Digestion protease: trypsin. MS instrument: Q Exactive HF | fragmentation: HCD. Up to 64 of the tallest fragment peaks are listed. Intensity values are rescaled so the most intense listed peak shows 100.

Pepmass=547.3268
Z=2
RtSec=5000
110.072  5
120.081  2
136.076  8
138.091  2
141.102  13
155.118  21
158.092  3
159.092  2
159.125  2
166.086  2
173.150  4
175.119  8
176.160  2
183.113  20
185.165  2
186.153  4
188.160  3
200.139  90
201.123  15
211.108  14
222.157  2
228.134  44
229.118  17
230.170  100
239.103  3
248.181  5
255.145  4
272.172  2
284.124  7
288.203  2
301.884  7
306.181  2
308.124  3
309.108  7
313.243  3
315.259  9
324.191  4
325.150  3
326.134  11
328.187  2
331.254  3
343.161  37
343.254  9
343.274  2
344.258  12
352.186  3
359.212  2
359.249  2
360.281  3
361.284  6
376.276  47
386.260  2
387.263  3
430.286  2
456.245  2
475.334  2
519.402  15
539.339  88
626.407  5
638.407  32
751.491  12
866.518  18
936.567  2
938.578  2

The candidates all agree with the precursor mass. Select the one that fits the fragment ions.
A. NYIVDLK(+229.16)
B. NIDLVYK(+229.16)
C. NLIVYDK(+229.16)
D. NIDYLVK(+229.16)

Candidate B: NIDLVYK(+229.16).

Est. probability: 98%
Annotated peaks:
230.170,intact tag
200.139,a2
539.339,y2
376.276,y1
228.134,b2
343.161,b3
638.407,y3
866.518,y5
229.118,internal-ID
201.123,internal-ID-CO
211.108,b2-NH3
751.491,y4
326.134,b3-NH3
136.076,Y immonium
325.150,b3-H2O
328.187,internal-DLV
456.245,b4
359.249,y1-NH3